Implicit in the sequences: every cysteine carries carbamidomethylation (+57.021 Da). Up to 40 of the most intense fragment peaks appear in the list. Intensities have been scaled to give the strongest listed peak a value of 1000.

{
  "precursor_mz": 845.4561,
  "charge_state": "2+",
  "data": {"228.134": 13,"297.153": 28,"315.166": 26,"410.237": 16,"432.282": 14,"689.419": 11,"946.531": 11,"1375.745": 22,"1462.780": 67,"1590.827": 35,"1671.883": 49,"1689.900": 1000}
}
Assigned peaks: 432.282 y4; 689.419 y6 +KE; 946.531 y8 +QE; 1375.745 y12; 1462.780 y13 +S; 1590.827 y14 +Q; 228.134 b2 +VQ; 315.166 b3 +S; 297.153 b3-H2O; 410.237 b4-H2O; 1689.900 precursor
Best hit: VQSISTQQEKETIAK
Confidence: 90%
Alternative assignments: none found
Mods: none
Elemental formula: C71H124N20O27
Calculated monoisotopic mass: 1688.8945 Da
Error: +1.9 ppm
Intensity explained: 96%
Organism: Homo sapiens
Measured neutral mass: 1688.898 Da
Specificity: one end was not made by the enzyme
Residues the ladder does not order: I4-Q7, Q8-E9, K10-E11, T12-K15

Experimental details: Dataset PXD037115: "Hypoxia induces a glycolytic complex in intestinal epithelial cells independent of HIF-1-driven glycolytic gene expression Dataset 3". Source organism: Homo sapiens. The study asks how hypoxia promotes glycolysis beyond HIF-1-driven transcription of glycolytic enzymes. Rate-limiting glycolytic enzymes were immunoprecipitated from Caco-2 intestinal epithelial cells kept in normoxia or hypoxia (1% O2), and their interactomes were analysed by mass spectrometry. The sample: strain: Caco-2; material: cells. The sample was digested using trypsin. The peptides were measured on Q Exactive. Peaks come from MaxQuant's processed lists, in which most multiply charged fragments are given as 1+.